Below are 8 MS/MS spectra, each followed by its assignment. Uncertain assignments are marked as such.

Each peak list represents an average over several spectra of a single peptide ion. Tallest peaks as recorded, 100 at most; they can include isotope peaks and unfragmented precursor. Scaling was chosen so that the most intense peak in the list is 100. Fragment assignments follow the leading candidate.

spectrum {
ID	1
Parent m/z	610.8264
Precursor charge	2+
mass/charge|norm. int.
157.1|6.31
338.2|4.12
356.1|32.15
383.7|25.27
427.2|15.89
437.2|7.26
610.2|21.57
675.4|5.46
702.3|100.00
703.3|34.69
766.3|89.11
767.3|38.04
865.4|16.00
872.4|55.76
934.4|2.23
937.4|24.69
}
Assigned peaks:
766.3 → y6
383.7 → y6(2+)
865.4 → y7 +V
356.1 → b5
157.1 → y1-H2O
338.2 → b5-H2O
437.2 → b6-H2O
427.2 → a6
767.3 → y6 M+1
Call: GAGVAVPM[Oxidation]FSIR - tentative, 60%

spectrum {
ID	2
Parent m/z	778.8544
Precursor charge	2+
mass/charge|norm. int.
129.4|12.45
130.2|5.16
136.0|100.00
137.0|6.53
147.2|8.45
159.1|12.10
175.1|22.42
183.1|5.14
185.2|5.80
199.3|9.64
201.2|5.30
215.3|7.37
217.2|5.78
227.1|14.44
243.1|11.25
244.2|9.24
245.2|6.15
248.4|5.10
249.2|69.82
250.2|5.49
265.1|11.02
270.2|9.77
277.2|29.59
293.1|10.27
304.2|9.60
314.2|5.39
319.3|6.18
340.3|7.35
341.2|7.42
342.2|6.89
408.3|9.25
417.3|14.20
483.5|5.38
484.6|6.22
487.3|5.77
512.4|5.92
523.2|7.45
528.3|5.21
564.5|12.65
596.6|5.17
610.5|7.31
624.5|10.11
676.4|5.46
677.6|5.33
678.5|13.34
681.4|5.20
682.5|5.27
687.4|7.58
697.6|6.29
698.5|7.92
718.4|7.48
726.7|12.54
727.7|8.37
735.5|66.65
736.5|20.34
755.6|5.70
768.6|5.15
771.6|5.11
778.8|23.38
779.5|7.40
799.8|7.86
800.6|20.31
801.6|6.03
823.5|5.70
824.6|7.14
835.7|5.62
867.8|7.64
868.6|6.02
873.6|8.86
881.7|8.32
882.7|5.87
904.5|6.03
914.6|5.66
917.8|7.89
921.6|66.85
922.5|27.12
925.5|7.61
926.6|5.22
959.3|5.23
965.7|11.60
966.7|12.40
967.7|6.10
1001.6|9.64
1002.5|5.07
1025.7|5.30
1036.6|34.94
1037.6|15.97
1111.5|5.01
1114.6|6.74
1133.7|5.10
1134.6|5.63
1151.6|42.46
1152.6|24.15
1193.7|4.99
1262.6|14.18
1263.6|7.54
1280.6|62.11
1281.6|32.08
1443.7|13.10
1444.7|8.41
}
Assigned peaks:
175.1 → y1 +R
304.2 → y2 +E
417.3 → y3 +L
564.5 → y4 +F
678.5 → y5 +N
735.5 → y6 +G
921.6 → y7 +W
1036.6 → y8 +D
1151.6 → y9 +D
1280.6 → y10 +E
1443.7 → y11 +Y
277.2 → b2 +IY
718.4 → y6-NH3
904.5 → y7-NH3
1134.6 → y9-NH3
1262.6 → y10-H2O
249.2 → a2
136.0 → imm. Y
159.1 → imm. W
736.5 → y6 M+1
922.5 → y7 M+1
1037.6 → y8 M+1
1152.6 → y9 M+1
1281.6 → y10 M+1
1444.7 → y11 M+1
Call: IYEDDWGNFLER - firm, 99%
Modifications: none
Elemental formula: C71H97N17O23

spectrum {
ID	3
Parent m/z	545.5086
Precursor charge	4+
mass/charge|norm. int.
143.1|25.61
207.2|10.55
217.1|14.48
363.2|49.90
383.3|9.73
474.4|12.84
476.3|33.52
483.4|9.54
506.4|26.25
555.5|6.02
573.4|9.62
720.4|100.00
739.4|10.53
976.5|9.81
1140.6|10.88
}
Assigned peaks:
363.2 → y3 +TDK
476.3 → y4 +I
720.4 → y6 +DE
383.3 → b4
506.4 → b10(2+)
573.4 → b6-H2O
1140.6 → b11-H2O
Call: GTHSHAFVSSFMGLDEITDK - good, 90%
Modifications: none
Elemental formula: C95H143N25O32S

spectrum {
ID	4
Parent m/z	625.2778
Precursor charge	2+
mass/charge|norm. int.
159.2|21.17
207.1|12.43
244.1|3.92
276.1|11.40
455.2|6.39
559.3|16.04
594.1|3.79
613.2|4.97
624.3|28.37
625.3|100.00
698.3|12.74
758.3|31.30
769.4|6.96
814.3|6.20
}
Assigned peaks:
276.1 → y2 +EK
758.3 → y6
698.3 → b6-H2O
207.1 → a2
159.2 → imm. W
Call: FSAWHSEEEK - tentative, 60%

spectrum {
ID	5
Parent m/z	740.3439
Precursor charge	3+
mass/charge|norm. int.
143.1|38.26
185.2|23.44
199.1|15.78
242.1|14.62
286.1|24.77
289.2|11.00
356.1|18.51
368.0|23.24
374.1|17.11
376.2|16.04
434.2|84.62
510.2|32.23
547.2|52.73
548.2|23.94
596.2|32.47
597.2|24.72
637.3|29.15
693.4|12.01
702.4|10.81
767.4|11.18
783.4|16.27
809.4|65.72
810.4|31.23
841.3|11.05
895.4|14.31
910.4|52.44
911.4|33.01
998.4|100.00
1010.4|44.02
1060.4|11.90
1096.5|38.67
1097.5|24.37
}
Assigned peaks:
434.2 → y4
547.2 → y5 +L
809.4 → y7 +DF
910.4 → y8 +T
1096.5 → y10 +VS
841.3 → y15(2+)
637.3 → b6
895.4 → b8 +EE
1010.4 → b9 +D
143.1 → a2
510.2 → a5
548.2 → y5 M+1
810.4 → y7 M+1
911.4 → y8 M+1
1097.5 → y10 M+1
Call: GIM[Oxidation]GYVEEDLVSTDFLGDSR - good, 90%
Modifications: oxidation on M3
Elemental formula: C95H147N23O36S

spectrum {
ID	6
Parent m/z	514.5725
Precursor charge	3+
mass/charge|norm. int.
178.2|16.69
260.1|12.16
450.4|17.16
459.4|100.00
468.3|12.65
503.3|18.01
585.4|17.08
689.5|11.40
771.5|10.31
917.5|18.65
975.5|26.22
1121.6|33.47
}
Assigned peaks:
917.5 → y7
459.4 → y7(2+)
1121.6 → y9 +FG
260.1 → y2-H2O
450.4 → y7-H2O(2+)
689.5 → b12-H2O(2+)
Call: GSYLFGHFSMHMK - tentative, 60%

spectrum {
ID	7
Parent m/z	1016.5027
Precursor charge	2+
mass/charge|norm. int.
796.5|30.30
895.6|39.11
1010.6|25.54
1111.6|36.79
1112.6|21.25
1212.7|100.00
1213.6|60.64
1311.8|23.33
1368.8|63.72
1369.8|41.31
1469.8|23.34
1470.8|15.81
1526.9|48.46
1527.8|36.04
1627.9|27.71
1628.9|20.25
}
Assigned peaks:
796.5 → y7
895.6 → y8 +V
1010.6 → y9 +D
1111.6 → y10 +T
1212.7 → y11 +T
1311.8 → y12 +V
1368.8 → y13 +G
1469.8 → y14 +T
1526.9 → y15 +G
1627.9 → y16 +T
1112.6 → y10 M+1
1213.6 → y11 M+1
1369.8 → y13 M+1
1470.8 → y14 M+1
1527.8 → y15 M+1
1628.9 → y16 M+1
Call: GFSLTGTGVTTDVQTSYAAR - firm, 99%
Modifications: none
Elemental formula: C87H138N24O32

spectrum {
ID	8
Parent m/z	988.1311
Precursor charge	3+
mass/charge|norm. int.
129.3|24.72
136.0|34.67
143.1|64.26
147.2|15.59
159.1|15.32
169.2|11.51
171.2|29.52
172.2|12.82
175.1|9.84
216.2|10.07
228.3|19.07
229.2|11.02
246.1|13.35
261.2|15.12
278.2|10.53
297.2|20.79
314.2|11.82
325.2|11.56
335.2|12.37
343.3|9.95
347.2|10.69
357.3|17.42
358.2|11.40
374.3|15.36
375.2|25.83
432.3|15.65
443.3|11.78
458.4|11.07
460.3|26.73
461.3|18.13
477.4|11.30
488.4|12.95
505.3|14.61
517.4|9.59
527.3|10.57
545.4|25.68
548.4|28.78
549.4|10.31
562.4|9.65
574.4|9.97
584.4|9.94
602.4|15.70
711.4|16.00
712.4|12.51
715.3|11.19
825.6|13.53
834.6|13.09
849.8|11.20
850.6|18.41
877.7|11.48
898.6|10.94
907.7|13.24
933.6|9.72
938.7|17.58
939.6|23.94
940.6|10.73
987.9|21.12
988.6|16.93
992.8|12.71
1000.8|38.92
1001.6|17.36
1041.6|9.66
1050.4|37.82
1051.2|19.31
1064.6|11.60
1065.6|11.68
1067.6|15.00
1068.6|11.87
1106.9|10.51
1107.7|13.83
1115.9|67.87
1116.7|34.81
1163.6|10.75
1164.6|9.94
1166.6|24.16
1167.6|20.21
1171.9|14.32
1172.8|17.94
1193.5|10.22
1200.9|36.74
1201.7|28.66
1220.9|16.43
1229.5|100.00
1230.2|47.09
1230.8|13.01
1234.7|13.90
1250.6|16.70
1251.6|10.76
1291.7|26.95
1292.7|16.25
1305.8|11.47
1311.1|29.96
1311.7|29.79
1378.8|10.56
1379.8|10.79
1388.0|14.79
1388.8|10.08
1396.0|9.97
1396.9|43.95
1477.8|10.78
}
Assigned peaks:
147.2 → y1 +K
374.3 → y3 +QV
548.4 → y5 +SS
711.4 → y6 +Y
825.6 → y7 +N
1068.6 → y9 +Q[Deamidated]N
1167.6 → y10 +V
584.4 → y10(2+)
850.6 → y14(2+)
1000.8 → y16(2+) +WD
1050.4 → y17(2+) +V
1115.9 → y18(2+) +M
1172.8 → y19(2+) +I
1200.9 → y20(2+) +G
1229.5 → y21(2+) +G
1396.9 → y24(2+) +GNY
171.2 → b2 +GI
228.3 → b3 +G
505.3 → b5 +NY
562.4 → b6 +G
898.6 → b16(2+)
357.3 → y3-NH3
443.3 → y4-H2O
325.2 → b4-NH3
143.1 → a2
314.2 → a4
136.0 → imm. Y
159.1 → imm. W
549.4 → y5 M+1
Call: GIGNYGGIMVWDRFNDVQ[Deamidated]NNYSSQVK - tentative, 45%; or GIGNYGGIMVWDRFNDVQN[Deamidated]NYSSQVK - tentative, 40%; or GIGNYGGIMVWDRFN[Deamidated]DVQNNYSSQVK - speculative, 10%; or GIGNYGGIMVWDRFNDVQNN[Deamidated]YSSQVK - speculative, 5%
The doubt is over which residue is modified.

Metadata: Material from Zea mays was analysed. The data were collected using HCD fragmentation. Expect fragment mass errors of up to 0.5 m/z.